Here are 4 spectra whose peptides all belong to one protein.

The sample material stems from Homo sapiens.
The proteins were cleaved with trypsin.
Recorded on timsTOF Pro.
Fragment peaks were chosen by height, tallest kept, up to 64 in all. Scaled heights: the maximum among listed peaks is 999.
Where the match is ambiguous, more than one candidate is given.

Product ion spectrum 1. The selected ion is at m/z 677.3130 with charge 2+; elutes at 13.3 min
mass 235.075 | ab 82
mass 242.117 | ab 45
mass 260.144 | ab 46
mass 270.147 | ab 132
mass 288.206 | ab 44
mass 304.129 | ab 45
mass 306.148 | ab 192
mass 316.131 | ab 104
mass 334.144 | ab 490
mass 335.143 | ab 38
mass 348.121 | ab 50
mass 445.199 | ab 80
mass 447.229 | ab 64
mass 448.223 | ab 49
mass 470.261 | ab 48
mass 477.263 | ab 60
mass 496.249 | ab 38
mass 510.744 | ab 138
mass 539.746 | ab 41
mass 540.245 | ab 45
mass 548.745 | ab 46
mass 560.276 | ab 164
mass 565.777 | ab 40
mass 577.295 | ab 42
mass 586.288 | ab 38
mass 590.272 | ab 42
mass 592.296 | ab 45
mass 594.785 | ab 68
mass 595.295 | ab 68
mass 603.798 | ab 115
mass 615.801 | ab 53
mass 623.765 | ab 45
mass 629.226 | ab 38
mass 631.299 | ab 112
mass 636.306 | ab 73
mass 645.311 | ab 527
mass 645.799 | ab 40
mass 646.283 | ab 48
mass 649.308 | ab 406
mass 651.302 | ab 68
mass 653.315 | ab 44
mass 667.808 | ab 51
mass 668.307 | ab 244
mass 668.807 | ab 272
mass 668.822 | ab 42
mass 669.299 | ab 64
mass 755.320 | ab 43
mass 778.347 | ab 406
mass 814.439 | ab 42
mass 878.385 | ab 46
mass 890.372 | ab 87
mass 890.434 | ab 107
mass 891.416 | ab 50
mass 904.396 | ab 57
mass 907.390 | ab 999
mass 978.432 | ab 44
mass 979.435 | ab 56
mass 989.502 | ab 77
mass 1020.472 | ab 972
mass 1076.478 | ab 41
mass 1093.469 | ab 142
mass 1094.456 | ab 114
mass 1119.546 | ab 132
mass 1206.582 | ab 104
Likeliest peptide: M(+15.99)SVIEEGDC(+71.04)KR - confident, 99%
Matched peaks: 235.075 -> b2; 270.147 -> b3-CH4SO; 306.148 -> a3; 316.131 -> b3-H2O; 334.144 -> b3; 445.199 -> y7-H2O++; 447.229 -> b4; 477.263 -> y3; 510.744 -> y8++; 560.276 -> y9++; 592.296 -> y4; 594.785 -> y10-H2O++; 603.798 -> y10++; 631.299 -> y5-H2O; 645.311 -> p-CH4SO++; 649.308 -> y5; 668.307 -> p-H2O++; 668.807 -> p-NH3++; 778.347 -> y6; 890.372 -> y7-NH3; 907.390 -> y7; 1020.472 -> y8; 1119.546 -> y9; 1206.582 -> y10

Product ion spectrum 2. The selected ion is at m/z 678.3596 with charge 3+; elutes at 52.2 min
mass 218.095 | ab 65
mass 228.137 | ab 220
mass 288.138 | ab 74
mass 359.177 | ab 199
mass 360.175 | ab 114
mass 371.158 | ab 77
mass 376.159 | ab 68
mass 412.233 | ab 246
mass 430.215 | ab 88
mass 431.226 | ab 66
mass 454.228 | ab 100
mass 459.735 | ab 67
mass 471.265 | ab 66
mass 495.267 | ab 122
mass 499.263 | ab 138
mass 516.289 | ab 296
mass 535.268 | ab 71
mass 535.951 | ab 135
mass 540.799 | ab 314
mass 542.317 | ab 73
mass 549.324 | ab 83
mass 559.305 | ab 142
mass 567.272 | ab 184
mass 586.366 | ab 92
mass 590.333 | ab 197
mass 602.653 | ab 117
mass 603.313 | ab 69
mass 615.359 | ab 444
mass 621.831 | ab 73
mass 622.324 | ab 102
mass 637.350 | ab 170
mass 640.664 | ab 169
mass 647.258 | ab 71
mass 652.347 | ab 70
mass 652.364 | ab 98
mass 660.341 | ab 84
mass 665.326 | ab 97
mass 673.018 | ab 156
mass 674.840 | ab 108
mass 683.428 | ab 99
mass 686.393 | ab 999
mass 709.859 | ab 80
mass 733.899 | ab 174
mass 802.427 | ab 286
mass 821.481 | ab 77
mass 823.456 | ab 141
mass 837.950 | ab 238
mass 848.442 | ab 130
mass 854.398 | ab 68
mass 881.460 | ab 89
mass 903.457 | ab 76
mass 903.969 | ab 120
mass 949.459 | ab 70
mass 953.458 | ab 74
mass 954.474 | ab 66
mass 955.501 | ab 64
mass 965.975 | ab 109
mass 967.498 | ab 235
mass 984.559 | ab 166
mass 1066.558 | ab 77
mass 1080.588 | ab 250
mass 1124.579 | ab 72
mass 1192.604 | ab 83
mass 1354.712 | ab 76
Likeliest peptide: INMAHLC(+71.04)VIGSHAVNGVAR - confident, 99%
Matched peaks: 228.137 -> b2; 288.138 -> int LC(+71.04); 359.177 -> b3; 412.233 -> y8++; 430.215 -> b4; 499.263 -> y5-NH3; 516.289 -> y5; 540.799 -> y11++; 567.272 -> b5; 590.333 -> y12++; 615.359 -> y6; 640.664 -> y18+++; 665.326 -> b12-H2O++; 686.393 -> y7; 709.859 -> b13++; 733.899 -> y14++; 802.427 -> y15++; 823.456 -> y8; 837.950 -> y16++; 854.398 -> b7; 903.457 -> y17++; 953.458 -> b8; 967.498 -> y10; 1066.558 -> b9; 1080.588 -> y11; 1192.604 -> b11-H2O

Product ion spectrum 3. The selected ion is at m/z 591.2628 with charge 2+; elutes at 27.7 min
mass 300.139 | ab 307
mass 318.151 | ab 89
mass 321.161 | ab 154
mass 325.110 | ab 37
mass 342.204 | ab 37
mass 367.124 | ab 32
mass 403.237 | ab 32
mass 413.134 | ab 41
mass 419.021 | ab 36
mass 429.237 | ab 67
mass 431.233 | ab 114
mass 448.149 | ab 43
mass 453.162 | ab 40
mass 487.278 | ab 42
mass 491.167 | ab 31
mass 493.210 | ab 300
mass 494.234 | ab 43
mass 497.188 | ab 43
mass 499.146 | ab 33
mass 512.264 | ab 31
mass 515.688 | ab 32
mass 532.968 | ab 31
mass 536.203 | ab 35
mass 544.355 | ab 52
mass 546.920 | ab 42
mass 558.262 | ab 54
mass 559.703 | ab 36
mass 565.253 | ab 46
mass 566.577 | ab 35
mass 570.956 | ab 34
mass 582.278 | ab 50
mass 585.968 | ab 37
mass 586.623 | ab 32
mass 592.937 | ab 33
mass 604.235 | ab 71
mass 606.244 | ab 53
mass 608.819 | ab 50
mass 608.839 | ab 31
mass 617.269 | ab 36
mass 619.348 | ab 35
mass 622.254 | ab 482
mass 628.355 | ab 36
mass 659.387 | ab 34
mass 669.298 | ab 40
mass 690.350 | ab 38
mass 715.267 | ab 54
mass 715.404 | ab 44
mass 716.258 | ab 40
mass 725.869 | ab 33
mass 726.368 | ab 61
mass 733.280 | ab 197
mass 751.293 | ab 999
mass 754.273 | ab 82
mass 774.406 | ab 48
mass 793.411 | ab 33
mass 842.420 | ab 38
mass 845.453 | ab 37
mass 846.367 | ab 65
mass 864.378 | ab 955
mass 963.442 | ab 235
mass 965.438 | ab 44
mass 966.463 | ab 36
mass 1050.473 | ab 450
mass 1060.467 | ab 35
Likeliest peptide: MSVIEEGDC(+71.04)K - confident, 99%
Matched peaks: 300.139 -> b3-H2O; 318.151 -> b3; 321.161 -> y2; 342.204 -> int VIE; 403.237 -> a4; 429.237 -> int SVIE; 431.233 -> b4; 493.210 -> y4; 604.235 -> y5-H2O; 622.254 -> y5; 733.280 -> y6-H2O; 751.293 -> y6; 846.367 -> y7-H2O; 864.378 -> y7; 963.442 -> y8; 1050.473 -> y9

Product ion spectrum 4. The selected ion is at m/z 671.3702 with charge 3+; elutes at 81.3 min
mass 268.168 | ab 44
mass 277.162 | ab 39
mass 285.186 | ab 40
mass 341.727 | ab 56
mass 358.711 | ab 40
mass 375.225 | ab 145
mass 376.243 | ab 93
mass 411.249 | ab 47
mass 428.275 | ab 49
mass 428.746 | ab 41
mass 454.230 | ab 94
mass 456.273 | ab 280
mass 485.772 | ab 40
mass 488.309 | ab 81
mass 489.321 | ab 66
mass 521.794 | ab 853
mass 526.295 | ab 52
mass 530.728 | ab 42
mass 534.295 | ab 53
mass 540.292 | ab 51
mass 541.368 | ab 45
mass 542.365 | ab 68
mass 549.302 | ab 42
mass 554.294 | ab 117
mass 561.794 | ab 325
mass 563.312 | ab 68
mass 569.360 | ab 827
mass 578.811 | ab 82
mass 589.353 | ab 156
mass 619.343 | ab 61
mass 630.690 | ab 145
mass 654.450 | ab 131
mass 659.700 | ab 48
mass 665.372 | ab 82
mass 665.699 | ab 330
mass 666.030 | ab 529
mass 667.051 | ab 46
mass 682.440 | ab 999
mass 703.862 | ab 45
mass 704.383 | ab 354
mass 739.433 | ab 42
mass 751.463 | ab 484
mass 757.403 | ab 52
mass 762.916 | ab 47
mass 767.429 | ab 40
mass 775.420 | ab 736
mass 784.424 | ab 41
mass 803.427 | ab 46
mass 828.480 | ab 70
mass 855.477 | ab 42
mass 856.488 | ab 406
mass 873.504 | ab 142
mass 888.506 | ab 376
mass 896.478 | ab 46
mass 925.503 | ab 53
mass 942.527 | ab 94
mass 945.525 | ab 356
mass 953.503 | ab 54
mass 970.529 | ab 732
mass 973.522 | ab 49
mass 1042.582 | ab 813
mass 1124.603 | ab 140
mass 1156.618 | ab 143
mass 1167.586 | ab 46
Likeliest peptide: RWLLLC(+71.04)NPGLADTIVEK - confident, 99%
Matched peaks: 268.168 -> int PGL; 285.186 -> b4++; 341.727 -> b5++; 375.225 -> y3; 428.275 -> a3; 428.746 -> b6++; 454.230 -> int PGLAD; 456.273 -> b3; 485.772 -> b7++; 488.309 -> y4; 521.794 -> y10++; 534.295 -> b8++; 554.294 -> b9-NH3++; 569.360 -> b4; 578.811 -> y11++; 589.353 -> y5; 619.343 -> b10++; 654.450 -> a5; 665.372 -> p-H2O+++; 665.699 -> p-NH3+++; 666.030 -> p-NH3+++ 13C; 682.440 -> b5; 703.862 -> b12-NH3++; 704.383 -> y6; 757.403 -> y7-H2O; 775.420 -> y7; 856.488 -> b6; 888.506 -> y8; 945.525 -> y9; 953.503 -> b7-NH3; 970.529 -> b7; 1042.582 -> y10; 1124.603 -> b9; 1156.618 -> y11

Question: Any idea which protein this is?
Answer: Glycogen phosphorylase, brain form (PYGB, P11216).

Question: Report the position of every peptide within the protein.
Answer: MSVIEEGDCK (429-438), MSVIEEGDCKR (429-439), INMAHLCVIGSHAVNGVAR (440-458), RWLLLCNPGLADTIVEK (491-507).

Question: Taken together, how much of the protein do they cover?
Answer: The covered part amounts to 47 of 843 residues (6%).